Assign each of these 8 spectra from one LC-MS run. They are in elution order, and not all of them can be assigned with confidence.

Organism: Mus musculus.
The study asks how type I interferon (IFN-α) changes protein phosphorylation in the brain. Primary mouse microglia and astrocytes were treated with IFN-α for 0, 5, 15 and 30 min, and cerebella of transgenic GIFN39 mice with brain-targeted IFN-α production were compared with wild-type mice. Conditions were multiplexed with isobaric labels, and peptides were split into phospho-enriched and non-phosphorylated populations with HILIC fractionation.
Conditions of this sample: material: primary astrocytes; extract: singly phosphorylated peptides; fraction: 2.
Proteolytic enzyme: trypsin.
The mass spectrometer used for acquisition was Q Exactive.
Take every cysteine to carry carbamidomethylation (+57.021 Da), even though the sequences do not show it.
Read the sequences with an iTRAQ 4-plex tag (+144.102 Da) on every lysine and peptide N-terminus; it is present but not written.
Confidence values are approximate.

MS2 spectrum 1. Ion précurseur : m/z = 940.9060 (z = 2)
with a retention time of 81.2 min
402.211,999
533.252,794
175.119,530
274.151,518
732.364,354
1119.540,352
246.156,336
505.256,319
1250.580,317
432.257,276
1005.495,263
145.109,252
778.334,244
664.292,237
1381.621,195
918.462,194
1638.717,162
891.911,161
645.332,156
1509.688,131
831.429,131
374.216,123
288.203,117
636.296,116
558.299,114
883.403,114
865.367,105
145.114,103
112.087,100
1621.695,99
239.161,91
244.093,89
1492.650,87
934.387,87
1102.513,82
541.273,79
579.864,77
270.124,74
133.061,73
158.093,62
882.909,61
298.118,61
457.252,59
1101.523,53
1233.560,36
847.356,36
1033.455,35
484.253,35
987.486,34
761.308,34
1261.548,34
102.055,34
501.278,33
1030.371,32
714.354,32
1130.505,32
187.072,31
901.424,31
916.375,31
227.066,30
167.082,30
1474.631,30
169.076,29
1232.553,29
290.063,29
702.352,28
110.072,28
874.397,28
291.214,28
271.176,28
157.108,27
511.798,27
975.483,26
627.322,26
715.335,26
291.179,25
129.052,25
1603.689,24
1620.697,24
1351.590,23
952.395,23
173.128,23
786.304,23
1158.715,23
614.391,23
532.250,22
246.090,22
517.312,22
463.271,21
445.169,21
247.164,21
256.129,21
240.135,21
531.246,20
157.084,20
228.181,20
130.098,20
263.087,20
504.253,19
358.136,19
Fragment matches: 102.06 -> E immonium, 112.09 -> R-NH3 immonium, 145.11 -> intact tag, 157.11 -> y1-H2O, 158.09 -> y1-NH3, 175.12 -> y1, 246.09 -> internal-MN, 246.16 -> a1, 263.09 -> internal-MM, 271.18 -> y2-NH3, 274.15 -> b1, 288.20 -> y2, 374.22 -> a2, 402.21 -> b2, 432.26 -> y4, 501.28 -> y5-H3PO4, 505.26 -> a3, 533.25 -> b3, 558.30 -> y6-H3PO4, 636.30 -> a4, 645.33 -> y7-H3PO4, 664.29 -> b4, 732.36 -> y8-H3PO4, 761.31 -> b5-NH3, 778.33 -> b5, 831.43 -> y9-H3PO4, 847.36 -> b6-H2O, 865.37 -> b6, 891.91 -> prec-H3PO4++, 918.46 -> y10-H3PO4, 934.39 -> b7-H2O, 952.40 -> b7, 1005.50 -> y11-H3PO4, 1033.46 -> b8-H2O, 1119.54 -> y12-H3PO4, 1250.58 -> y13-H3PO4, 1381.62 -> y14-H3PO4, 1509.69 -> y15-H3PO4
Leading candidate: EQMMNSSVSSGS(ph)GSLR (95%)
Precursor mass error: +2.5 ppm | Residues the ladder does not order: V8-S12, G13-S14

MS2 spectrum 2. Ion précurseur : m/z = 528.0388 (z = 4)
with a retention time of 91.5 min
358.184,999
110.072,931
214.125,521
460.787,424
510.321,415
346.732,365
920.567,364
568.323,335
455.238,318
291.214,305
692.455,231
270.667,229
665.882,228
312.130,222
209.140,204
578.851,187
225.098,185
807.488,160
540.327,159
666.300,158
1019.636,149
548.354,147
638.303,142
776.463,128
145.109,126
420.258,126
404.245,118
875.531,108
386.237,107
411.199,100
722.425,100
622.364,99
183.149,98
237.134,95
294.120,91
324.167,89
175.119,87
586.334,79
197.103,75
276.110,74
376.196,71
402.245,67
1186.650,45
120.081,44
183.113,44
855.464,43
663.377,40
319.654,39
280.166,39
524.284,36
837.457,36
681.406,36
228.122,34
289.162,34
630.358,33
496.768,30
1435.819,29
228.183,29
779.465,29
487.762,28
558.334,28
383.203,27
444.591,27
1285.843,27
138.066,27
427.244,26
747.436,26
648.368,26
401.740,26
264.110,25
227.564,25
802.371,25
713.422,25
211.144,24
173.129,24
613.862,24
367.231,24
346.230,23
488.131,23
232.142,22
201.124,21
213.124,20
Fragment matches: 110.07 -> H immonium, 145.11 -> intact tag, 173.13 -> internal-LS-CO, 183.11 -> internal-LS-H2O, 183.15 -> internal-PL-CO, 197.10 -> internal-SH-CO, 201.12 -> internal-LS, 209.14 -> internal-HV-CO, 211.14 -> internal-PL, 225.10 -> internal-SH, 232.14 -> b1, 237.13 -> internal-HV, 289.16 -> b2, 291.21 -> y1, 294.12 -> internal-SSH-H2O, 312.13 -> internal-SSH, 324.17 -> internal-SHV, 346.73 -> y3++, 358.18 -> b3-H3PO4, 386.24 -> y7+++, 402.25 -> y2-H2O, 404.25 -> y4++, 411.20 -> internal-SSHV, 420.26 -> y2, 455.24 -> b4-H3PO4, 460.79 -> y5++, 496.77 -> b9-H3PO4++, 510.32 -> y6++, 568.32 -> b5-H3PO4, 578.85 -> y7++, 622.36 -> y8++, 630.36 -> internal-LDKE, 638.30 -> a5, 665.88 -> y9++, 666.30 -> b5, 681.41 -> b6-H3PO4, 692.46 -> y3, 713.42 -> y10-H2O++, 722.43 -> y10++, 807.49 -> y4, 855.46 -> b8-H3PO4, 920.57 -> y5, 1019.64 -> y6
Leading candidate: SGS(ph)PLLSSHVLDKEK (99%)
Precursor mass error: +0.8 ppm | Residues the ladder does not order: S3-L5

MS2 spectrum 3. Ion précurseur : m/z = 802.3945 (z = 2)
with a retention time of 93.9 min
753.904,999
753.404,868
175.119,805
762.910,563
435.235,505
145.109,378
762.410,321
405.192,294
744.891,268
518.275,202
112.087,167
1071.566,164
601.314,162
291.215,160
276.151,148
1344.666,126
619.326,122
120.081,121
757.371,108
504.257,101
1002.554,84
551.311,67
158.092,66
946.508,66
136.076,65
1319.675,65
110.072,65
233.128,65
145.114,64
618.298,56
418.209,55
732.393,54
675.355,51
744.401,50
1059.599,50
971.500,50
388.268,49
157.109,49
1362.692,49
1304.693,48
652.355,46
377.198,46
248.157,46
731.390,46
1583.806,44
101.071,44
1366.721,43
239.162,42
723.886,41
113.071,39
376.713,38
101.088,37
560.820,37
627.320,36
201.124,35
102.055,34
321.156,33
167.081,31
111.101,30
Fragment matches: 102.06 -> E immonium, 112.09 -> R-NH3 immonium, 136.08 -> Y immonium, 145.11 -> intact tag, 157.11 -> y1-H2O, 158.09 -> y1-NH3, 175.12 -> y1, 248.16 -> a1, 276.15 -> b1, 321.16 -> y2-NH3, 377.20 -> a2, 405.19 -> b2, 418.21 -> y3-NH3, 435.24 -> y3, 504.26 -> y4-H3PO4, 518.28 -> b3, 551.31 -> y9-H3PO4++, 601.31 -> b4-H2O, 618.30 -> y5-H3PO4, 619.33 -> b4, 753.40 -> prec-H3PO4++, 753.90 -> prec-H3PO4++ M+1, 1002.55 -> b7, 1071.57 -> b8-H3PO4
Leading candidate: MEITIRNS(ph)PYR (99%)
Precursor mass error: +2.1 ppm | Residues the ladder does not order: I5-N7, P9-Y10

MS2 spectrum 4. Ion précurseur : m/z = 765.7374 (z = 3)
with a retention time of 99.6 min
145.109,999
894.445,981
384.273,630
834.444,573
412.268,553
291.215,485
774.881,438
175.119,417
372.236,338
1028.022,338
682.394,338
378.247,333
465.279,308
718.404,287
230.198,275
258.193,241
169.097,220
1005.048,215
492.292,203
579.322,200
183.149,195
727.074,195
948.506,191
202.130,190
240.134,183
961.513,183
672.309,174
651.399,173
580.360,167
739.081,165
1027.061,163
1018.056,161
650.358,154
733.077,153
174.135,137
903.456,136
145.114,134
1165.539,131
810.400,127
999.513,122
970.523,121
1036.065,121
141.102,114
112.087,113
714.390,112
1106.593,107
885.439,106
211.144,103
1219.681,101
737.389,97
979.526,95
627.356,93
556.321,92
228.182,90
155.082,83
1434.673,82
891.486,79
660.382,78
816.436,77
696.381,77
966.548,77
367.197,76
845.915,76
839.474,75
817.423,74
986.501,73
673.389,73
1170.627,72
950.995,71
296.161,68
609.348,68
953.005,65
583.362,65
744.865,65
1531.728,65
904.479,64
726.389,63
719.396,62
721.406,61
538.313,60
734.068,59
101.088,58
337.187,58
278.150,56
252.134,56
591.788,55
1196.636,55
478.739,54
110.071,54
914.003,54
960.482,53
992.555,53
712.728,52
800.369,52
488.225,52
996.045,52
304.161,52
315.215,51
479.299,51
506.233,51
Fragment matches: 112.09 -> R-NH3 immonium, 145.11 -> intact tag, 230.20 -> a1, 258.19 -> b1, 291.22 -> y1, 315.22 -> b2, 372.24 -> b3, 378.25 -> y2, 465.28 -> y3, 492.29 -> b9++, 538.31 -> b5-H2O, 556.32 -> b5, 579.32 -> y4, 609.35 -> b6-H2O, 627.36 -> b6, 650.36 -> y5, 682.39 -> b13-H3PO4++, 696.38 -> b7-H2O, 714.39 -> b7, 733.08 -> prec-H3PO4+++, 737.39 -> y6, 816.44 -> y7-H2O, 817.42 -> y7-NH3, 834.44 -> y7, 966.55 -> b9-NH3, 970.52 -> y19-H3PO4++
Leading candidate: LGGPSASLRPLTS(ph)PSANSSK (95%)
Precursor mass error: +1.2 ppm | Residues the ladder does not order: P4-S5, L8-R9, P10-S13

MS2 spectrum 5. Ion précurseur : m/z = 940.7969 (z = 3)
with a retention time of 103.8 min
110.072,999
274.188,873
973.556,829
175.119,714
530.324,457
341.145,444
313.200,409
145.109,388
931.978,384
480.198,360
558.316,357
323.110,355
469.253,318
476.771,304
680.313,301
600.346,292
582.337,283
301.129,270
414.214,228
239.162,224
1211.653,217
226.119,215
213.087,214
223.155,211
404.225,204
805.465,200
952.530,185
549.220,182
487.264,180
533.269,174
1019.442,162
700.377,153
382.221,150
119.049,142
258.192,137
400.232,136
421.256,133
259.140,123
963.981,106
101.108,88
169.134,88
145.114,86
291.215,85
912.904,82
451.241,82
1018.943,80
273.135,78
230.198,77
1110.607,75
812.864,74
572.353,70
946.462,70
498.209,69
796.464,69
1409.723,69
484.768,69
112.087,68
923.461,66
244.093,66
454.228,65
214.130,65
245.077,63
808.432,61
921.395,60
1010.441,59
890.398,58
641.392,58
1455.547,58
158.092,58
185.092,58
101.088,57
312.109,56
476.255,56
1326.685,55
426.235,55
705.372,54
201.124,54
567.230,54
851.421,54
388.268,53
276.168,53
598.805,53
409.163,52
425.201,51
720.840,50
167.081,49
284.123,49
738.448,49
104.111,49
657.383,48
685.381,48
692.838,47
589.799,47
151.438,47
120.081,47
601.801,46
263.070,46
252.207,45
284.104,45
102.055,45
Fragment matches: 110.07 -> H immonium, 112.09 -> R-NH3 immonium, 145.11 -> intact tag, 158.09 -> y1-NH3, 175.12 -> y1, 274.19 -> y2, 312.11 -> b1, 313.20 -> b2-H3PO4, 341.15 -> internal-PQD, 400.23 -> b3-H3PO4, 454.23 -> internal-PQDI, 480.20 -> b3-H2O, 487.26 -> b4-H3PO4, 498.21 -> b3, 567.23 -> b4-H2O, 600.35 -> b5-H3PO4, 680.31 -> b5-H2O, 700.38 -> internal-PASGKD, 796.46 -> b7-H3PO4, 805.47 -> y6, 851.42 -> y14++, 931.98 -> y16-CH4SO++, 963.98 -> y16++, 973.56 -> y8, 1110.61 -> y9, 1211.65 -> y10, 1326.69 -> y11, 1409.72 -> y12-CH4SO
Leading candidate: S(ph)VSSIPVPQDIM(ox)DTHPASGKDVR (98%)
Precursor mass error: -2.8 ppm | Residues the ladder does not order: V2-S3, S4-V7, P8-Q9, D10-M12, P16-A17, S18-D21

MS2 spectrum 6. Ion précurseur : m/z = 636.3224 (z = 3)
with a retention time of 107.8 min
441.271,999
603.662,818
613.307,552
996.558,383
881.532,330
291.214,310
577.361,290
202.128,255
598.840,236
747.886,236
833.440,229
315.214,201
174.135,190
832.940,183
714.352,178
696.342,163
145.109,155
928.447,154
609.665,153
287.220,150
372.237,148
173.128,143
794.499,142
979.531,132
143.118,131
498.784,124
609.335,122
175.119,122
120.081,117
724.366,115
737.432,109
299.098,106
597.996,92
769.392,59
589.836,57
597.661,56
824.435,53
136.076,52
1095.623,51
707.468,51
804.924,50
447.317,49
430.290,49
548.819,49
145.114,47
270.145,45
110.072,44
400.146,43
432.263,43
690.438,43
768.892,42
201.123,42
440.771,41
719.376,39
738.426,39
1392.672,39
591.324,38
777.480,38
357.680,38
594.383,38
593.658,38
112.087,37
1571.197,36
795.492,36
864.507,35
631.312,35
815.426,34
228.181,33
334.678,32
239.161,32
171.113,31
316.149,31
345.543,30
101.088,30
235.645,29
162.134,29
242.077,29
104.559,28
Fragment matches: 112.09 -> R-NH3 immonium, 120.08 -> F immonium, 143.12 -> internal-LG-CO, 145.11 -> intact tag, 171.11 -> internal-LG, 173.13 -> internal-TV-CO, 174.14 -> a1, 201.12 -> internal-TV, 202.13 -> b1, 287.22 -> a2, 291.21 -> y1, 315.21 -> b2, 316.15 -> internal-DTV, 372.24 -> b3, 430.29 -> y2-NH3, 432.26 -> y6-H2O++, 441.27 -> y6++, 447.32 -> y2, 498.78 -> y7++, 577.36 -> y3-NH3, 589.84 -> y9-H2O++, 594.38 -> y3, 598.84 -> y9++, 603.66 -> prec-H3PO4+++, 613.31 -> b6-H3PO4, 690.44 -> y4-NH3, 707.47 -> y4, 714.35 -> b7-H3PO4, 719.38 -> y12-H3PO4++, 747.89 -> y13-H3PO4++, 777.48 -> y5-NH3, 794.50 -> y5, 864.51 -> y6-NH3, 881.53 -> y6, 928.45 -> b9-H3PO4, 979.53 -> y7-NH3, 996.56 -> y7, 1095.62 -> y8
Leading candidate: GLGS(ph)GDTVDSSIFRK (80%); alternatively GLGSGDT(ph)VDSSIFRK (20%)
Localization is not certain.

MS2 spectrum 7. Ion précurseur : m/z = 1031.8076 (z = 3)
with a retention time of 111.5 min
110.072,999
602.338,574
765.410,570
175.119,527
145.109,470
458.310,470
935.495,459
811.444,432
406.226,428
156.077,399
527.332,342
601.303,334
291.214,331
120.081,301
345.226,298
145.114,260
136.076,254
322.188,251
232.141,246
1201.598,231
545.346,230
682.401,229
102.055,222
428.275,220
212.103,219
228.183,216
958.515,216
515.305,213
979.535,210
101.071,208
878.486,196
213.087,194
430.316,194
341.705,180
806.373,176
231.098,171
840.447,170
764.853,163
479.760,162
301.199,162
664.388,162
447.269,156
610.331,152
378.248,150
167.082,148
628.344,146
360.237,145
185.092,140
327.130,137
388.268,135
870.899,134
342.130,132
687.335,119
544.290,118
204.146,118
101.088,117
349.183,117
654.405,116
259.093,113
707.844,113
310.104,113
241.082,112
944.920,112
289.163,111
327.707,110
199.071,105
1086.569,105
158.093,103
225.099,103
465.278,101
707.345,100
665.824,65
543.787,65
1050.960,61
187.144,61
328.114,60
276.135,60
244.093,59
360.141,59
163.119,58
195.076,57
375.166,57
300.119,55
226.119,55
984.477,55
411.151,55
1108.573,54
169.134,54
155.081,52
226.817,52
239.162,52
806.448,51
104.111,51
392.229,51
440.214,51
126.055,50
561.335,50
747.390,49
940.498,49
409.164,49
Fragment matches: 101.07 -> Q immonium, 102.06 -> E immonium, 110.07 -> H immonium, 120.08 -> F immonium, 136.08 -> Y immonium, 145.11 -> intact tag, 156.08 -> y1, 204.15 -> a1, 213.09 -> internal-TE-H2O, 225.10 -> internal-SH, 231.10 -> internal-TE, 232.14 -> b1, 241.08 -> internal-EE-H2O, 244.09 -> internal-QD, 259.09 -> internal-EE, 276.14 -> internal-FQ, 341.71 -> b5++, 342.13 -> internal-TEE-H2O, 345.23 -> b2, 360.14 -> internal-TEE, 360.24 -> internal-SK, 406.23 -> b6++, 428.28 -> y2, 430.32 -> a3, 447.27 -> internal-SSK, 458.31 -> b3, 479.76 -> b7++, 515.31 -> y3, 527.33 -> b4-H2O, 543.79 -> b8++, 545.35 -> b4, 601.30 -> b9++, 602.34 -> y4, 610.33 -> internal-YSSK, 654.41 -> a5, 664.39 -> b5-H2O, 665.82 -> b10++, 682.40 -> b5, 707.35 -> b11-H3PO4++, 707.84 -> b11-H3PO4++ M+1, 747.39 -> y5-H2O, 764.85 -> b12-H3PO4++, 765.41 -> y5, 811.44 -> b6, 878.49 -> y6, 940.50 -> b7-H2O, 958.52 -> b7, 979.54 -> y7, 1086.57 -> b8, 1108.57 -> y8, 1201.60 -> b9
Leading candidate: SLLSHEFQDET(ph)DTEEETLYSSKH (85%)
Precursor mass error: +8.6 ppm | Residues the ladder does not order: T11-E15

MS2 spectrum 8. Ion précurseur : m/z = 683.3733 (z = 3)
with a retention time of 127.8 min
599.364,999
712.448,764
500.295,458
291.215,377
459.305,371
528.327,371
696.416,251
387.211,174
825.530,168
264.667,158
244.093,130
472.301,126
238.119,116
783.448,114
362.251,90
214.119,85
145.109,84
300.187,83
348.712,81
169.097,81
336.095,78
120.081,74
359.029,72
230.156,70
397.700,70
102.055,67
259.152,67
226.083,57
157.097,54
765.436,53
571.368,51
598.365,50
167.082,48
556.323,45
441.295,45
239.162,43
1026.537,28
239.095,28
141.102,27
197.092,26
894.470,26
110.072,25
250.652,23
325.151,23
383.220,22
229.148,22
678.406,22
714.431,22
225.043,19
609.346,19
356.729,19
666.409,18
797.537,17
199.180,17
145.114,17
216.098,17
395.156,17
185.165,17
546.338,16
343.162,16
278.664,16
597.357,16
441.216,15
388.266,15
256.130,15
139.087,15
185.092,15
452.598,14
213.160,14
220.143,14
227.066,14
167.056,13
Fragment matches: 102.06 -> E immonium, 141.10 -> internal-PA-CO, 145.11 -> intact tag, 157.10 -> internal-SP-CO, 167.08 -> internal-SP-H2O, 169.10 -> internal-PA, 185.09 -> internal-SP, 185.17 -> internal-LV-CO, 213.16 -> internal-LV, 214.12 -> internal-VN, 216.10 -> internal-NE-CO, 226.08 -> internal-NE-H2O, 230.16 -> y3++, 238.12 -> internal-SPA-H2O, 244.09 -> internal-NE, 256.13 -> internal-SPA, 259.15 -> b1, 264.67 -> y4-H3PO4++, 291.22 -> y1, 300.19 -> y5-H3PO4++, 325.15 -> internal-VNE-H2O, 336.10 -> internal-PAS(ph), 343.16 -> internal-VNE, 348.71 -> y6-H3PO4++, 362.25 -> y2, 387.21 -> b2, 397.70 -> y6++, 441.22 -> y7++, 441.30 -> y3-H2O, 459.31 -> y3, 472.30 -> a3, 500.30 -> b3, 528.33 -> y4-H3PO4, 571.37 -> a4, 599.36 -> b4, 696.42 -> y6-H3PO4, 712.45 -> b5, 783.45 -> y7-H3PO4, 797.54 -> a6, 825.53 -> b6, 1026.54 -> y9-H3PO4
Leading candidate: NQLVLIVNESPAS(ph)PAK (99%)
Precursor mass error: +1.1 ppm | Residues the ladder does not order: V7-E9, P11-S13